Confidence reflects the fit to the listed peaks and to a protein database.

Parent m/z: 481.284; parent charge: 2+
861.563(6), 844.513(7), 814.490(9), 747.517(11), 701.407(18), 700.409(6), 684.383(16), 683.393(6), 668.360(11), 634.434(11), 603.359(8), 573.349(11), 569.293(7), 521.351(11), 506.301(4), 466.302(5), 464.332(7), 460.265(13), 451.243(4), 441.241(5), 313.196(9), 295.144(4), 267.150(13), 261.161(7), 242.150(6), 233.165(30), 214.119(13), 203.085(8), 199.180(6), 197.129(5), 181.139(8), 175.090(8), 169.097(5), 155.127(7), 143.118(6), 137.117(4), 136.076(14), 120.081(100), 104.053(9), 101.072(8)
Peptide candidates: {"FLQLFGTK[Label:13C(6)15N(2)]": "confident"}
Elemental formula: C41[13C]6H72N8[15N]2O11 | Monoisotopic mass: 960.5524 Da | Bond coverage: 6 of 7 | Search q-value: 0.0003 | Protein match: E3 ubiquitin-protein ligase TRIM47 (TRIM47, Q96LD4) | Residues: 440-447 | Protein's organism: Homo sapiens | Order taken from the database: G6-T7
What each peak is: 155.127 -> y1 +K[Label:13C(6)15N(2)], 313.196 -> y3 +GT, 460.265 -> y4 +F, 573.349 -> y5 +L, 701.407 -> y6 +Q, 814.490 -> y7 +L, 261.161 -> b2 +FL, 137.117 -> y1-H2O, 683.393 -> y6-H2O, 684.383 -> y6-NH3, 233.165 -> a2, 242.150 -> internal LQ, 101.072 -> Q immonium, 120.081 -> F immonium

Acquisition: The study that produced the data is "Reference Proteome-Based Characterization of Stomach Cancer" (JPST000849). This sample is of Homo sapiens origin. Sample details: strain: SNU-1; material: cells; health: stomach cancer; fraction: fraction 7. Digestion enzyme: trypsin. Instrument used: Q Exactive. Fragmentation used: HCD.